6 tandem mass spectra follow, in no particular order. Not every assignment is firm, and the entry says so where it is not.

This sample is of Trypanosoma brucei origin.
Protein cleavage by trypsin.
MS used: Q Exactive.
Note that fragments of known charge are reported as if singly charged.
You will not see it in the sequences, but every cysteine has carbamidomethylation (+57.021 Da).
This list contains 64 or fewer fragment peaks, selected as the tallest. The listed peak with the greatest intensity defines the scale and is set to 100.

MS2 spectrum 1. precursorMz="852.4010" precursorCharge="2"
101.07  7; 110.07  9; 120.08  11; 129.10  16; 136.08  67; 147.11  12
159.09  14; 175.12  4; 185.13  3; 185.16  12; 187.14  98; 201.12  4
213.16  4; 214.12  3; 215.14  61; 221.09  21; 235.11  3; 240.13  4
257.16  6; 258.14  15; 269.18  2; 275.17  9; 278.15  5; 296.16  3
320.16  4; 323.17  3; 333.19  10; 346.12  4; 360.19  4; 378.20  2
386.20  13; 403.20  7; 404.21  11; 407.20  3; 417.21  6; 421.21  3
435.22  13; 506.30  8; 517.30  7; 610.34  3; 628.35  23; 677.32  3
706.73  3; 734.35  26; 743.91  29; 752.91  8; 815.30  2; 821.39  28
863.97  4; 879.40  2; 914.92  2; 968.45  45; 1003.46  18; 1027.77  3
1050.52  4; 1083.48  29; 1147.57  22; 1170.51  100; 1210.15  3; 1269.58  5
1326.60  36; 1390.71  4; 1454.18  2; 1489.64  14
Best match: TLYGVSDFSGCIEQK [99%]
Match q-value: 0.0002 | Measured neutral mass: 1702.787 Da | Residues whose order the peaks leave open: T1-L2, G10-C11
Fragment annotation:
101.07  7 = immonium Q; 110.07  9 = ?; 120.08  11 = immonium F; 129.10  16 = y(1)-H2O; 136.08  67 = immonium Y; 147.11  12 = y(1)
159.09  14 = ?; 175.12  4 = ?; 185.13  3 = ?; 185.16  12 = ?; 187.14  98 = a(2); 201.12  4 = ?
213.16  4 = ?; 214.12  3 = ?; 215.14  61 = b(2); 221.09  21 = int. YG; 235.11  3 = int. FS; 240.13  4 = ?
257.16  6 = y(2)-H2O; 258.14  15 = y(2)-NH3; 269.18  2 = ?; 275.17  9 = y(2); 278.15  5 = ?; 296.16  3 = ?
320.16  4 = int. YGV; 323.17  3 = ?; 333.19  10 = ?; 346.12  4 = ?; 360.19  4 = b(3)-H2O; 378.20  2 = b(3)
386.20  13 = y(3)-H2O; 403.20  7 = ?; 404.21  11 = y(3); 407.20  3 = ?; 417.21  6 = b(4)-H2O; 421.21  3 = ?
435.22  13 = b(4); 506.30  8 = ?; 517.30  7 = y(4); 610.34  3 = ?; 628.35  23 = ?; 677.32  3 = ?
706.73  3 = ?; 734.35  26 = y(6); 743.91  29 = ?; 752.91  8 = ?; 815.30  2 = ?; 821.39  28 = y(7)
863.97  4 = ?; 879.40  2 = ?; 914.92  2 = ?; 968.45  45 = y(8); 1003.46  18 = ?; 1027.77  3 = ?
1050.52  4 = ?; 1083.48  29 = y(9); 1147.57  22 = ?; 1170.51  100 = y(10); 1210.15  3 = ?; 1269.58  5 = y(11)
1326.60  36 = y(12); 1390.71  4 = ?; 1454.18  2 = ?; 1489.64  14 = ?

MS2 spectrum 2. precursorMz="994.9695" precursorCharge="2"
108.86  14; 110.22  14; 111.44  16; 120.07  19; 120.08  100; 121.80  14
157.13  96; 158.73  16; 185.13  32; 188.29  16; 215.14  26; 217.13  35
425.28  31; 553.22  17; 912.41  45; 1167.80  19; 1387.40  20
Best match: ALFDPFGETVSVSVM(ox)MDK [30%]; ALFDPFGETVSVSVMM(ox)DK [30%]
Measured neutral mass: 1987.924 Da
Fragment annotation (first sequence):
108.86  14 = ?; 110.22  14 = ?; 111.44  16 = ?; 120.07  19 = ?; 120.08  100 = immonium F; 121.80  14 = ?
157.13  96 = a(2); 158.73  16 = ?; 185.13  32 = b(2); 188.29  16 = ?; 215.14  26 = ?; 217.13  35 = ?
425.28  31 = ?; 553.22  17 = ?; 912.41  45 = y(8); 1167.80  19 = ?; 1387.40  20 = ?

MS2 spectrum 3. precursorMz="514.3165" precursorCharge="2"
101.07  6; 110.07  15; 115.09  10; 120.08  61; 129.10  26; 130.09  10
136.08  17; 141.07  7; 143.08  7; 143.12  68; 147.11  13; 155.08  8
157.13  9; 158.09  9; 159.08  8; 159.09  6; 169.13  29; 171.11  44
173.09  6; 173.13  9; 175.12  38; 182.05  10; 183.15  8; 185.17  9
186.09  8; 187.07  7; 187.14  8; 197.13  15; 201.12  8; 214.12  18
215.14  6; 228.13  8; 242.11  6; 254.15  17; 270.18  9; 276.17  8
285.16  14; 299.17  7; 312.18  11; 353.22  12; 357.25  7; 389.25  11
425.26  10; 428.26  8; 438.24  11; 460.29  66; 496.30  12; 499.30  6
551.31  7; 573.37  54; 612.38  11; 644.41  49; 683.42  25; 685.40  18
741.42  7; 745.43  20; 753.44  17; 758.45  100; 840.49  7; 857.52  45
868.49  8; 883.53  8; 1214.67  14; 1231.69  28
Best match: GIVNAIAITR [99%]
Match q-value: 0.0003 | Measured neutral mass: 1026.618 Da | Residues whose order the peaks leave open: G1-I2
Fragment annotation:
101.07  6 = ?; 110.07  15 = ?; 115.09  10 = ?; 120.08  61 = ?; 129.10  26 = ?; 130.09  10 = ?
136.08  17 = ?; 141.07  7 = ?; 143.08  7 = ?; 143.12  68 = a(2); 147.11  13 = ?; 155.08  8 = ?
157.13  9 = ?; 158.09  9 = y(1)-NH3; 159.08  8 = ?; 159.09  6 = ?; 169.13  29 = ?; 171.11  44 = b(2)
173.09  6 = ?; 173.13  9 = ?; 175.12  38 = y(1); 182.05  10 = ?; 183.15  8 = ?; 185.17  9 = ?
186.09  8 = int. NA; 187.07  7 = ?; 187.14  8 = int. IT-CO; 197.13  15 = int. IT-H2O; 201.12  8 = ?; 214.12  18 = int. VN
215.14  6 = int. IT; 228.13  8 = ?; 242.11  6 = ?; 254.15  17 = ?; 270.18  9 = b(3); 276.17  8 = y(2)
285.16  14 = int. VNA; 299.17  7 = int. NAI; 312.18  11 = ?; 353.22  12 = ?; 357.25  7 = ?; 389.25  11 = y(3)
425.26  10 = ?; 428.26  8 = ?; 438.24  11 = b(5)-NH3; 460.29  66 = y(4); 496.30  12 = ?; 499.30  6 = ?
551.31  7 = b(6)-NH3; 573.37  54 = y(5); 612.38  11 = ?; 644.41  49 = y(6); 683.42  25 = ?; 685.40  18 = ?
741.42  7 = y(7)-NH3; 745.43  20 = ?; 753.44  17 = ?; 758.45  100 = y(7); 840.49  7 = ?; 857.52  45 = y(8)
868.49  8 = ?; 883.53  8 = ?; 1214.67  14 = ?; 1231.69  28 = ?

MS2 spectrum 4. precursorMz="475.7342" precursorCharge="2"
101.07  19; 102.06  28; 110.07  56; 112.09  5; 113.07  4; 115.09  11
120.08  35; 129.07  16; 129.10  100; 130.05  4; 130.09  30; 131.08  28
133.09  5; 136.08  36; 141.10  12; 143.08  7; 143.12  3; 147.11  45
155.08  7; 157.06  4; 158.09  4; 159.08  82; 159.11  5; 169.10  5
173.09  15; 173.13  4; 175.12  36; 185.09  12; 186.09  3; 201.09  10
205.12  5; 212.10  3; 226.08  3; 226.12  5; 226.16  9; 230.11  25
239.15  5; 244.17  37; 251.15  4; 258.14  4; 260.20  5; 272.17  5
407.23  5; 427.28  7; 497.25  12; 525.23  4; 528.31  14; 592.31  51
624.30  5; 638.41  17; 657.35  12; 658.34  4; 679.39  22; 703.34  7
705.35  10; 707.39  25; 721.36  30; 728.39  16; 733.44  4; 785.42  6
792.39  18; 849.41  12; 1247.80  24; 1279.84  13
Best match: TGAEGQM(ox)LK [99%]
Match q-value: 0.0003 | Measured neutral mass: 949.454 Da | Residues whose order the peaks leave open: G5-Q6
Fragment annotation:
101.07  19 = immonium Q; 102.06  28 = immonium E; 110.07  56 = ?; 112.09  5 = ?; 113.07  4 = ?; 115.09  11 = ?
120.08  35 = ?; 129.07  16 = ?; 129.10  100 = y(1)-H2O; 130.05  4 = ?; 130.09  30 = y(1)-NH3; 131.08  28 = a(2)
133.09  5 = ?; 136.08  36 = ?; 141.10  12 = ?; 143.08  7 = ?; 143.12  3 = ?; 147.11  45 = y(1)
155.08  7 = ?; 157.06  4 = ?; 158.09  4 = ?; 159.08  82 = b(2); 159.11  5 = ?; 169.10  5 = ?
173.09  15 = ?; 173.13  4 = ?; 175.12  36 = ?; 185.09  12 = ?; 186.09  3 = ?; 201.09  10 = ?
205.12  5 = ?; 212.10  3 = b(3)-H2O; 226.08  3 = ?; 226.12  5 = ?; 226.16  9 = ?; 230.11  25 = b(3)
239.15  5 = ?; 244.17  37 = ?; 251.15  4 = ?; 258.14  4 = ?; 260.20  5 = y(2); 272.17  5 = ?
407.23  5 = y(3); 427.28  7 = ?; 497.25  12 = ?; 525.23  4 = ?; 528.31  14 = y(5)-CH4SO; 592.31  51 = y(5)
624.30  5 = ?; 638.41  17 = ?; 657.35  12 = y(6)-CH4SO; 658.34  4 = ?; 679.39  22 = ?; 703.34  7 = y(6)-H2O
705.35  10 = ?; 707.39  25 = ?; 721.36  30 = y(6); 728.39  16 = ?; 733.44  4 = ?; 785.42  6 = y(8)-CH4SO
792.39  18 = y(7); 849.41  12 = y(8); 1247.80  24 = ?; 1279.84  13 = ?

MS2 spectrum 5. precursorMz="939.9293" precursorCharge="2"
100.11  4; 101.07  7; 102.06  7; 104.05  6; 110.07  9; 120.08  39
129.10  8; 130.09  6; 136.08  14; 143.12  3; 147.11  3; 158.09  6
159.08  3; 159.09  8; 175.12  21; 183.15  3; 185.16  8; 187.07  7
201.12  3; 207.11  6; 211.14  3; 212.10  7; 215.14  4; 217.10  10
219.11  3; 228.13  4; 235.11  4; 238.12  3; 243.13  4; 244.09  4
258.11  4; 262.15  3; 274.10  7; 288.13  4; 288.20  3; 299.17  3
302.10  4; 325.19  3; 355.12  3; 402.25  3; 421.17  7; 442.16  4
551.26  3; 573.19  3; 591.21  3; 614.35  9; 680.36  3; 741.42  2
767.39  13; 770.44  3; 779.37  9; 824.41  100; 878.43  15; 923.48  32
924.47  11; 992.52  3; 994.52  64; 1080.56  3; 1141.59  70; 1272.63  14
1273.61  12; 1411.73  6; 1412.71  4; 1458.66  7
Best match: FSADGEMFAVGSFMNIR [99%]
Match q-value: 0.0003 | Measured neutral mass: 1877.844 Da | Residues whose order the peaks leave open: F1-S2, A3-D4, G5-E6, F13-M14
Fragment annotation:
100.11  4 = ?; 101.07  7 = ?; 102.06  7 = immonium E; 104.05  6 = immonium M; 110.07  9 = ?; 120.08  39 = immonium F
129.10  8 = ?; 130.09  6 = ?; 136.08  14 = ?; 143.12  3 = ?; 147.11  3 = ?; 158.09  6 = y(1)-NH3
159.08  3 = int. SA; 159.09  8 = ?; 175.12  21 = y(1); 183.15  3 = ?; 185.16  8 = ?; 187.07  7 = int. AD
201.12  3 = ?; 207.11  6 = a(2); 211.14  3 = ?; 212.10  7 = ?; 215.14  4 = ?; 217.10  10 = b(2)-H2O
219.11  3 = int. FA; 228.13  4 = int. NI; 235.11  4 = b(2); 238.12  3 = ?; 243.13  4 = ?; 244.09  4 = int. ADG
258.11  4 = ?; 262.15  3 = ?; 274.10  7 = int. SAD; 288.13  4 = b(3)-H2O; 288.20  3 = y(2); 299.17  3 = ?
302.10  4 = int. DGE; 325.19  3 = ?; 355.12  3 = ?; 402.25  3 = y(3); 421.17  7 = b(4); 442.16  4 = ?
551.26  3 = ?; 573.19  3 = ?; 591.21  3 = ?; 614.35  9 = ?; 680.36  3 = y(5); 741.42  2 = ?
767.39  13 = y(6); 770.44  3 = ?; 779.37  9 = ?; 824.41  100 = y(7); 878.43  15 = ?; 923.48  32 = y(8)
924.47  11 = ?; 992.52  3 = ?; 994.52  64 = y(9); 1080.56  3 = ?; 1141.59  70 = y(10); 1272.63  14 = y(11)
1273.61  12 = ?; 1411.73  6 = ?; 1412.71  4 = ?; 1458.66  7 = ?

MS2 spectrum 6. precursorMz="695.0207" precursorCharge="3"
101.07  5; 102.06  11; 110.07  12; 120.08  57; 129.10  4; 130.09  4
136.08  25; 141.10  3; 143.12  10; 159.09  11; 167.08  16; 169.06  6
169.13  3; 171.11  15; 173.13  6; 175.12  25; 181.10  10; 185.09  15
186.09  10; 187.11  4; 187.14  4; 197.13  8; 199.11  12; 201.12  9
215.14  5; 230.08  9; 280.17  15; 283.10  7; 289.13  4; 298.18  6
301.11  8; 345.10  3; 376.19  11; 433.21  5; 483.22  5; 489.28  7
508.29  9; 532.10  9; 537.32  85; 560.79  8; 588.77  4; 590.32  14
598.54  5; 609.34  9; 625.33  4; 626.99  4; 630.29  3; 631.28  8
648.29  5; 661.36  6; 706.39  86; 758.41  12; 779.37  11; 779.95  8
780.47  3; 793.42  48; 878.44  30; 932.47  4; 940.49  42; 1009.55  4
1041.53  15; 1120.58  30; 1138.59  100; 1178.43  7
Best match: ANDSLFPSLPTFSPTSFVR [99%]
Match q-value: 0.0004 | Measured neutral mass: 2082.040 Da | Residues whose order the peaks leave open: A1-N2, S4-F6, P7-L9, S16-V18
Fragment annotation:
101.07  5 = ?; 102.06  11 = ?; 110.07  12 = ?; 120.08  57 = immonium F; 129.10  4 = ?; 130.09  4 = ?
136.08  25 = ?; 141.10  3 = ?; 143.12  10 = ?; 159.09  11 = ?; 167.08  16 = int. PS-H2O; 169.06  6 = b(2)-NH3
169.13  3 = ?; 171.11  15 = int. PT-CO; 173.13  6 = int. SL-CO; 175.12  25 = y(1); 181.10  10 = int. PT-H2O; 185.09  15 = int. PS
186.09  10 = b(2); 187.11  4 = ?; 187.14  4 = ?; 197.13  8 = ?; 199.11  12 = int. PT; 201.12  9 = int. SL
215.14  5 = ?; 230.08  9 = int. ND; 280.17  15 = int. PSL-H2O; 283.10  7 = b(3)-H2O; 289.13  4 = ?; 298.18  6 = int. PSL
301.11  8 = b(3); 345.10  3 = ?; 376.19  11 = ?; 433.21  5 = int. PTFS; 483.22  5 = b(5)-H2O; 489.28  7 = ?
508.29  9 = y(4); 532.10  9 = ?; 537.32  85 = ?; 560.79  8 = y(10)-H2O++; 588.77  4 = ?; 590.32  14 = ?
598.54  5 = ?; 609.34  9 = y(5); 625.33  4 = ?; 626.99  4 = ?; 630.29  3 = b(6)-H2O; 631.28  8 = b(6)-NH3
648.29  5 = b(6); 661.36  6 = ?; 706.39  86 = y(6); 758.41  12 = ?; 779.37  11 = ?; 779.95  8 = ?
780.47  3 = ?; 793.42  48 = y(7); 878.44  30 = ?; 932.47  4 = ?; 940.49  42 = y(8); 1009.55  4 = ?
1041.53  15 = y(9); 1120.58  30 = y(10)-H2O; 1138.59  100 = y(10); 1178.43  7 = ?